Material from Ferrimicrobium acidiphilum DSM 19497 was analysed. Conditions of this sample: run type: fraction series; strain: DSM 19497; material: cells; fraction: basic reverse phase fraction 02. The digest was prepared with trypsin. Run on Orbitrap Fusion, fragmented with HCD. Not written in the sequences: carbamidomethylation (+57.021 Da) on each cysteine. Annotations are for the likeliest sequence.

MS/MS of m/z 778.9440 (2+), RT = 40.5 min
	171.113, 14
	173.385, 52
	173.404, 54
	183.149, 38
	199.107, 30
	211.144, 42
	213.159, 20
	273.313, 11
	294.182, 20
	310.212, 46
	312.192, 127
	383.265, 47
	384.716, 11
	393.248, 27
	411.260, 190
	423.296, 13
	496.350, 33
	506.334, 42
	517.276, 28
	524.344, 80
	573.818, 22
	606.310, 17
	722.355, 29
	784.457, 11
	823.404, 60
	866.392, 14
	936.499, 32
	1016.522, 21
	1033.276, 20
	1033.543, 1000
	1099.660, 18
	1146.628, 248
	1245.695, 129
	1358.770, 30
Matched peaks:
171.11 a2
183.15 internal PI-CO
199.11 b2
211.14 internal PI
213.16 internal IV
294.18 b3-H2O
310.21 internal PIV
312.19 b3
383.27 a4
393.25 b4-H2O
411.26 b4
423.30 internal PIVL
496.35 a5
506.33 b5-H2O
517.28 y10^2+
524.34 b5
573.82 y11^2+
722.36 y7
823.40 y8
936.50 y9
1016.52 y10-NH3
1033.54 y10
1146.63 y11
1245.70 y12
1358.77 y13
Top hit: TPIVLPITTGGNFAR [99%]
Modifications: none; Calculated monoisotopic mass: 1555.8722 Da; Precursor mass error: +0.8 ppm; Organism: Ferrimicrobium acidiphilum; Residues whose order the peaks leave open: T1-P2, T9-R15